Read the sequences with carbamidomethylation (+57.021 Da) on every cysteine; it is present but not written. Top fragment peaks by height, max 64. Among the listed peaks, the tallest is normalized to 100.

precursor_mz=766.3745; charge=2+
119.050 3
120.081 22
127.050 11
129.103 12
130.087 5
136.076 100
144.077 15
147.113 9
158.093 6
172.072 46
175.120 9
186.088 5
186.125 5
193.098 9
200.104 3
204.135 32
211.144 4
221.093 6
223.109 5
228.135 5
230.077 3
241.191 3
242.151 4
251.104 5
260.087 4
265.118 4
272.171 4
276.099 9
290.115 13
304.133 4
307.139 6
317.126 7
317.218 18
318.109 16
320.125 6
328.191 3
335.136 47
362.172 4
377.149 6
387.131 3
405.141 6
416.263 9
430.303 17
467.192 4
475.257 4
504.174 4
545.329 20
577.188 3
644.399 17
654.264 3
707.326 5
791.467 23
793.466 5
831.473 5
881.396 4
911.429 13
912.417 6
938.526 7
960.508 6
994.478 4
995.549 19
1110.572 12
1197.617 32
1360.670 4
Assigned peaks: imm. F 120.081; y(1)-H2O+ 129.103; y(1)-NH3+ 130.087; imm. Y 136.076; a(2)+ 144.077; y(1)+ 147.113; b(2)+ 172.072; y(2)-H2O+ 186.125; int(GY-CO) 193.098; y(2)+ 204.135; int(GY) 221.093; int(YS-CO) 223.109; int(YS) 251.104; int(SDG) 260.087; a(3)+ 307.139; b(3)-H2O+ 317.126; y(3)+ 317.218; b(3)-NH3+ 318.109; int(DGF) 320.125; b(3)+ 335.136; int(FVD) 362.172; b(4)-NH3+ 405.141; y(4)+ 430.303; int(DGFF) 467.192; int(FVDL) 475.257; y(5)+ 545.329; b(6)-NH3+ 577.188; y(6)+ 644.399; y(7)+ 791.467; y(8)+ 938.526; y(9)+ 995.549; y(10)+ 1110.572; y(11)+ 1197.617; y(12)+ 1360.670
Putative peptide: NGYSDGFFVDLLGK
Estimated confidence: secure
Chemical formula: C71H102N16O22 | Mass error: -0.7 ppm | Explained intensity: 77% | Measured neutral mass: 1530.734 Da | Order not fixed by the main ion series: N1-G2

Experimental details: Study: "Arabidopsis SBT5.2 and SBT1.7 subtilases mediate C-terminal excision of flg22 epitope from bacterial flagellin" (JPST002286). Digestion: trypsin. Spectra were acquired by HCD fragmentation; the instrument was Q Exactive.